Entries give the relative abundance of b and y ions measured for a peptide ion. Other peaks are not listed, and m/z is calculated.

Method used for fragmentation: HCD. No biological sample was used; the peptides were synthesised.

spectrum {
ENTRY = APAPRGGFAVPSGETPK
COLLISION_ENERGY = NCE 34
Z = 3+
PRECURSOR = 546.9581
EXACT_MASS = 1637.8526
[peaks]
147.11:6 = y1
169.10:9 = b2
240.13:4 = b3
244.17:25 = y2
345.21:9 = y3
358.18:62 = y7^2
377.70:17 = b8^2
413.22:12 = b9^2
493.29:2 = b5
531.28:12 = y5
618.31:35 = y6
698.35:3 = b15^2
700.37:7 = y14^2
715.36:100 = y7
735.89:8 = y15^2
754.40:30 = b8
784.41:4 = y16^2
814.43:3 = y8
825.44:78 = b9
924.51:24 = b10
}

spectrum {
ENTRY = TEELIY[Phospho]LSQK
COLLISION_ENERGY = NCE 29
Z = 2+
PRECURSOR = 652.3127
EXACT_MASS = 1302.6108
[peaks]
147.11:19 = y1
231.10:97 = b2
275.17:6 = y2
360.14:69 = b3
362.20:20 = y3
416.20:18 = y6^2
472.75:8 = y7^2
473.22:28 = b4
475.29:20 = y4
586.31:2 = b5
718.32:92 = y5
829.34:2 = b6
831.40:100 = y6
944.49:78 = y7
1073.53:71 = y8
}

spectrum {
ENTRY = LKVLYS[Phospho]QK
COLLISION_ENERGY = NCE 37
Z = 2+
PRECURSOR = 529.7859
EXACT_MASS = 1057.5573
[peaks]
147.11:53 = y1
242.19:100 = b2
275.17:29 = y2
341.25:67 = b3
442.17:7 = y3
454.34:7 = b4
473.24:5 = y7^2
718.32:14 = y5
817.39:23 = y6
}